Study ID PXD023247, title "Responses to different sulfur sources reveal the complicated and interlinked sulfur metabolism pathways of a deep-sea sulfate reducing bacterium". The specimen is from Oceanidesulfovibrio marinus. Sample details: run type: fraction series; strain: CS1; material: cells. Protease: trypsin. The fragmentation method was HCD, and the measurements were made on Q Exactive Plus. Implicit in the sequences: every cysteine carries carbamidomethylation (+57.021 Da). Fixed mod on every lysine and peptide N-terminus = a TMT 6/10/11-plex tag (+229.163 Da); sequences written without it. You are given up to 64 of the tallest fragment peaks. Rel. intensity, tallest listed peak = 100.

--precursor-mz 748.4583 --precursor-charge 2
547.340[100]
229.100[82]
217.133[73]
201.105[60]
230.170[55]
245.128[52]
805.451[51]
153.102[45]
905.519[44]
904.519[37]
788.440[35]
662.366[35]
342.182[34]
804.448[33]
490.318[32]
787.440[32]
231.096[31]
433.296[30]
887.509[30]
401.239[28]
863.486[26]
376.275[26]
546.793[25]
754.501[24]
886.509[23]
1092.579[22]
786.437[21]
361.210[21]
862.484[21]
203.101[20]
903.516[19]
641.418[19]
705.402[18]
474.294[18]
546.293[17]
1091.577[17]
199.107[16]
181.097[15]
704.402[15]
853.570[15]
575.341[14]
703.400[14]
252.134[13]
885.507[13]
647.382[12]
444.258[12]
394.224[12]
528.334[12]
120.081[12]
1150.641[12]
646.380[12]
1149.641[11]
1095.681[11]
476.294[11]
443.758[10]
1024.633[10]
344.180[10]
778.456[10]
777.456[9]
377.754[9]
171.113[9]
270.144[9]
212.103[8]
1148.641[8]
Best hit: NAILLVGNAPTAL, moderate
Measured neutral mass: 1494.902 Da
Interpreted peaks: cleaved tag = 230.170 | y4 = 401.239 | b5 = 754.501 | b4 = 641.418 | b6 = 853.570 | b3 = 528.334 | b9 = 1095.681 | b8 = 1024.633